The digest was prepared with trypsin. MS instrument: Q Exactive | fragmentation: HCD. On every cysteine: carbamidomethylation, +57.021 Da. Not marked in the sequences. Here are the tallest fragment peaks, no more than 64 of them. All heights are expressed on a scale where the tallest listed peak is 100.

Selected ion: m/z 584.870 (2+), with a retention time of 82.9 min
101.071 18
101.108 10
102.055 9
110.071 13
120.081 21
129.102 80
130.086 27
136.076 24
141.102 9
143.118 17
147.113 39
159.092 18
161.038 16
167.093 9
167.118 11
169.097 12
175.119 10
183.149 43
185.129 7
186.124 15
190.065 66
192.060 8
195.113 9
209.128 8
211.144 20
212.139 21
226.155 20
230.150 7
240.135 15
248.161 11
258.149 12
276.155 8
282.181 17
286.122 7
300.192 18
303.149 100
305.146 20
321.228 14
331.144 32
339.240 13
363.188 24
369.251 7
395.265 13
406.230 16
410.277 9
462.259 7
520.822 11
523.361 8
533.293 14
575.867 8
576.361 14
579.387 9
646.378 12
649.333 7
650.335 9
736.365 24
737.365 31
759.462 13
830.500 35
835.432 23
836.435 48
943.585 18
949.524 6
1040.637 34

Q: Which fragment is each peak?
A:
- y1, 147.113
- y2, 276.155
- y3, 363.188
- y4, 462.259
- y5, 533.293
- y6, 646.378
- y7, 759.462
- y8, 830.500
- y9, 943.585
- y10, 1040.637
- y10++, 520.822
- b2, 226.155
- b3, 339.240
- b4, 410.277
- b5, 523.361
- y1-H2O, 129.102
- y1-NH3, 130.086
- b2-NH3, 209.128
- b3-H2O, 321.228
- b8-NH3++, 395.265
- a1, 101.108
- parent-H2O++, 575.867
- parent-NH3++, 576.361
- internal PIA, 282.181
- internal ALIA, 369.251
- internal PIALIA, 579.387
- immonium E, 102.055

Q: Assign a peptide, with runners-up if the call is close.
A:
1) KPIALIAVSEK (secure)

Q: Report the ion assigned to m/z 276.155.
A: m/z 276.155 is y2: the last 2 residues (EK), charge 1+.

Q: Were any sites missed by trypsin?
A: Zero.

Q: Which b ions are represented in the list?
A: b2, b3, b4 and b5.